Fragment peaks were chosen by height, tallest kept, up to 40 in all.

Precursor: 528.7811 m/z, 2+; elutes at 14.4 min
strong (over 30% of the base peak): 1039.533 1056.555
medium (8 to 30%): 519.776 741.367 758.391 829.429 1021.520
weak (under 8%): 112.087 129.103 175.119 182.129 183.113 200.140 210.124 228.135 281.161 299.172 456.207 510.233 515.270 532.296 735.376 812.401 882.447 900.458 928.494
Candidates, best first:
- QVAPESRNR 0.99
Modified residues: none
Explained intensity: 76%
Bonds covered: 5 of 8
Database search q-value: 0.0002
From protein: Nucleus accumbens-associated protein 1 (NACC1, Q96RE7)
Residues: 325-333
Taxon: Homo sapiens
Neutral mass: 1055.548 Da
Fragment assignments: 175.119 = y_1 +R, 532.296 = y_4 +SRN, 758.391 = y_6 +PE, 829.429 = y_7 +A, 928.494 = y_8 +V, 228.135 = b_2 +QV, 299.172 = b_3 +A, 882.447 = b_8, 515.270 = y_4-NH3, 741.367 = y_6-NH3, 812.401 = y_7-NH3, 210.124 = b_2-H2O, 281.161 = b_3-H2O, 200.140 = a_2, 519.776 = p-H2O²⁺, 1056.555 = p, 112.087 = imm R-NH3

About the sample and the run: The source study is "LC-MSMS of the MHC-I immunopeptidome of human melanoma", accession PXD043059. Taxon: Homo sapiens. Experimental condition: extract: MHC class I immunoprecipitated peptides. Peptides analyzed as is, no protease digest. The data come from orbitrap.